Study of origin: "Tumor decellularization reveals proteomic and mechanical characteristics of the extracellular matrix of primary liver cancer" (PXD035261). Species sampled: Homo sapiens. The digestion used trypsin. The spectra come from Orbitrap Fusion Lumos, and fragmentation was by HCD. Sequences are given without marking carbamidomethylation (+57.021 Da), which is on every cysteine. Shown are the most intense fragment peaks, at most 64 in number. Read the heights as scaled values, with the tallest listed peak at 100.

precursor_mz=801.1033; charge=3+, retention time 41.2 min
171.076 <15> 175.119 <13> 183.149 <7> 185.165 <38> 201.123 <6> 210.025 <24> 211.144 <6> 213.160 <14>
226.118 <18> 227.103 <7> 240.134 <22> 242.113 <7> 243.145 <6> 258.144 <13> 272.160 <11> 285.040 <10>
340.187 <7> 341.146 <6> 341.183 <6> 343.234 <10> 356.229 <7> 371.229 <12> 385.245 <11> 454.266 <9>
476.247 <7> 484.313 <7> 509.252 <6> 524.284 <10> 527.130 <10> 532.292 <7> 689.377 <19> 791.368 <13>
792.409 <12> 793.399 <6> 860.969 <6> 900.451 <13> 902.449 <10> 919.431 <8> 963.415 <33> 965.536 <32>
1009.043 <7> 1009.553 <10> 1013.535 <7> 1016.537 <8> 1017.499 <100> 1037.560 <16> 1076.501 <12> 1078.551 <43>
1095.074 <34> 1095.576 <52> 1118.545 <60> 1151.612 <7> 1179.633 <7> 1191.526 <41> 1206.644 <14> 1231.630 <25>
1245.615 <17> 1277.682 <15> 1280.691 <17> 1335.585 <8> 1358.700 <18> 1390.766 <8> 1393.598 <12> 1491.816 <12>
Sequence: VLDGSPIEVTLAKPVDKDSYVR
Confidence: 99%
Mods: none
Calculated mass: 2400.2900 Da
Mass error: -0.8 ppm
Neutral mass: 2400.288 Da
Order not shown by the fragments: P6-V9, P14-D18, S19-V21
Fragment matches:
mz,ion
175.119,y(1)
185.165,a(2)
213.160,b(2)
242.113,GSP internal
340.187,PIE internal
385.245,VTLA internal
524.284,y(4)
965.536,y(17)^2
1009.043,y(18)^2
1009.553,y(18)^2 iso1
1037.560,y(19)^2
1078.551,y(9)
1095.074,y(20)^2
1095.576,y(20)^2 iso1
1151.612,y(21)^2
1206.644,y(10)
1277.682,y(11)
1390.766,y(12)
1491.816,y(13)